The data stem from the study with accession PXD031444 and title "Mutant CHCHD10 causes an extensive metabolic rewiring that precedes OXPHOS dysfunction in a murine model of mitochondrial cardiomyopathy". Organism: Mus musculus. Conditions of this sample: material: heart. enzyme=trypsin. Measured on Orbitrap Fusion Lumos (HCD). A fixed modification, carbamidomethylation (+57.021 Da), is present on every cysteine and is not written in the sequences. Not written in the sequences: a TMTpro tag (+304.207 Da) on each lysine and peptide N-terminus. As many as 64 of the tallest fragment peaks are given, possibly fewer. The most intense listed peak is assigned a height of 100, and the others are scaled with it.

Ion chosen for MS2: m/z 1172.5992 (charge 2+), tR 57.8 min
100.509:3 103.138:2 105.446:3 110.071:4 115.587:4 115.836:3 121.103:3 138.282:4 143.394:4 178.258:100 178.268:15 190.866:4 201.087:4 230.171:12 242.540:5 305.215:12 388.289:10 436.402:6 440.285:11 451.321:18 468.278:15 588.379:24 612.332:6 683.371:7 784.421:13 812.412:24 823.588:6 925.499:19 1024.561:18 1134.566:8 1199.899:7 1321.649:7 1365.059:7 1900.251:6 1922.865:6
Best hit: YSGAELVWCQEEHK, 99%
PTMs: only the fixed ones
Molecular formula: C92[13C]14H160N22[15N]4O31S
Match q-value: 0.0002
Source protein: 2-oxoglutarate dehydrogenase-like, mitochondrial (Ogdhl, E9Q7L0)
Residues: 953-966
Species: Mus musculus
Neutral mass: 2343.184 Da
Explained peaks:
m/z 451.32: y1+ +K
m/z 588.38: y2+ +H
m/z 1134.57: y6+
m/z 468.28: b1+ +Y
m/z 612.33: b3+ +SG
m/z 683.37: b4+ +A
m/z 812.41: b5+ +E
m/z 925.50: b6+ +L
m/z 1024.56: b7+ +V
m/z 440.29: a1+
m/z 784.42: a5+
m/z 110.07: imm(H)
m/z 305.22: cleaved tag